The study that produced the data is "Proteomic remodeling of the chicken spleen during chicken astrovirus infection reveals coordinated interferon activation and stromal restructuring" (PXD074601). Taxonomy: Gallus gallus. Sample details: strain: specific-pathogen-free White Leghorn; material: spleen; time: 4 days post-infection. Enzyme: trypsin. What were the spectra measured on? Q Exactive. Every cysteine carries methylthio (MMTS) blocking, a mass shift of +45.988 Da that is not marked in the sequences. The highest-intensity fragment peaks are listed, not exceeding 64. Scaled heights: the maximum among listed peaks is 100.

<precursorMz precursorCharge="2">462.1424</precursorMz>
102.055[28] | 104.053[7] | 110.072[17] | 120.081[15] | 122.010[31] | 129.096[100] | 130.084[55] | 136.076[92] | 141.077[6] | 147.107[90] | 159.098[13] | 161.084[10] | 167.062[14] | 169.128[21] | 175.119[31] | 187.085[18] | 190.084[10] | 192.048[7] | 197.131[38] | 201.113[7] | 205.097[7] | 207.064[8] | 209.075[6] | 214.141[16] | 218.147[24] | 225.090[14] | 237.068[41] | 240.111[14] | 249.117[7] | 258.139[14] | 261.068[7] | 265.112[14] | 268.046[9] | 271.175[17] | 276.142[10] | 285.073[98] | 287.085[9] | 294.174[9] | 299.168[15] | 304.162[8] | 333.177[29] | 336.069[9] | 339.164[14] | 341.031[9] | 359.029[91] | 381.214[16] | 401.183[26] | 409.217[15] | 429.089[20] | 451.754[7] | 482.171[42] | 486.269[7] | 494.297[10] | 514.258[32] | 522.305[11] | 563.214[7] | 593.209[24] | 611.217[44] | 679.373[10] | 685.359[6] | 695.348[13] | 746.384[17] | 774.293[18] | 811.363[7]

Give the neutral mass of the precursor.
Result 922.270 Da; calc: (m/z − 1.00728) × 2.

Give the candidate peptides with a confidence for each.
CYECGEK
Assignment confidence: confident

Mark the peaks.
333.177 y3, 482.171 y4, 611.217 y5, 774.293 y6, 130.084 y1-17, 593.209 y5-18, 122.010 a1, 285.073 a2, 336.069 int(ECG), 102.055 imm E, 136.076 imm Y

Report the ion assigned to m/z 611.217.
The ion y5 gives the peak at m/z 611.217; it corresponds to the last 5 residues (ECGEK), charge 1+.

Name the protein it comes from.
Serine/arginine-rich splicing factor 7 (SRSF7, A0A1D5PX32), residues 106 to 112; number of other genes with the same peptide: 2.

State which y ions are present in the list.
y3, y4, y5 and y6.